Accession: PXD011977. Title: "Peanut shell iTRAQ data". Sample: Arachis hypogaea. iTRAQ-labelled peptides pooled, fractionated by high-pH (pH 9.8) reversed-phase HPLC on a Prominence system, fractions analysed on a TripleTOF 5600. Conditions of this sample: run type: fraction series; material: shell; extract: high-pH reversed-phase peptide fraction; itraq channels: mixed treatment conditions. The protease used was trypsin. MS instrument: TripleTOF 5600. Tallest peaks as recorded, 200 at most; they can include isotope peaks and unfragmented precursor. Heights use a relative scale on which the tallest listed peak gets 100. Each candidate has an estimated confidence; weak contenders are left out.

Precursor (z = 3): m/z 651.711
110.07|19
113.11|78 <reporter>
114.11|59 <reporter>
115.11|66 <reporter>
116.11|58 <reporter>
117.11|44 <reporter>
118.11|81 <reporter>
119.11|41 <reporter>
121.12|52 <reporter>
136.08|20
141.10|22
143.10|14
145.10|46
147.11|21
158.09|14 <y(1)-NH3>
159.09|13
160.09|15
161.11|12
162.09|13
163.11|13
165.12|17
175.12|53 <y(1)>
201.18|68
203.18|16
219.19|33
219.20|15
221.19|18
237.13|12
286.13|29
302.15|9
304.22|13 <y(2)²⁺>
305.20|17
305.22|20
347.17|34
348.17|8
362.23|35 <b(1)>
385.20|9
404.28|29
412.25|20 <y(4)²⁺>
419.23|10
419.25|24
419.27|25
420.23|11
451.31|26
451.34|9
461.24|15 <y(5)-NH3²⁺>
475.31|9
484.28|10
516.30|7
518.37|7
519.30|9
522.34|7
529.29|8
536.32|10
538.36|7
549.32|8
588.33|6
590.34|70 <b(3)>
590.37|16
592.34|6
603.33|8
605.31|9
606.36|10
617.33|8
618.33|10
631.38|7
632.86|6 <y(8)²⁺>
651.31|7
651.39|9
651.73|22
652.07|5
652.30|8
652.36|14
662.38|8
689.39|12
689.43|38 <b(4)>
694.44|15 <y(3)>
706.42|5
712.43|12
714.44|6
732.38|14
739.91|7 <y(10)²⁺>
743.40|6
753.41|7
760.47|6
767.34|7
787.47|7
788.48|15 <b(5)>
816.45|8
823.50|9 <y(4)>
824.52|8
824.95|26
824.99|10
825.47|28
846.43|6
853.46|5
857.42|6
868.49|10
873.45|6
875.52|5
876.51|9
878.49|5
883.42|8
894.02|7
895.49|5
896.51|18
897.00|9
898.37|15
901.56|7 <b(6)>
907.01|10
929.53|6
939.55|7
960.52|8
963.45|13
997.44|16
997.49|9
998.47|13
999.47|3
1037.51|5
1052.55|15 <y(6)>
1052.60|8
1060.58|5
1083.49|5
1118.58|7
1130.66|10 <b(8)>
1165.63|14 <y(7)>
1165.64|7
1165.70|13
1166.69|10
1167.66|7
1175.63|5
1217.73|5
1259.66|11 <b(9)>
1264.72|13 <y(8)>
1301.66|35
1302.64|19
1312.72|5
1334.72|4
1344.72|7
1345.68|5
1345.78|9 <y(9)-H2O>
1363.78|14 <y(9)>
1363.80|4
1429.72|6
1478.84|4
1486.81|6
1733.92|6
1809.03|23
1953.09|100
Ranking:
1. [+304.2054]-GIDVVLNDESK[+304.2054]R, 99%
PTMs: an iTRAQ 8-plex tag on the N-terminus and an iTRAQ 8-plex tag on K11; Formula: C70[13C]14H145N23[15N]2O27; Explained intensity: 36%; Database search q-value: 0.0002; Observed mass: 1952.111 Da; Order not shown by the fragments: N7-D8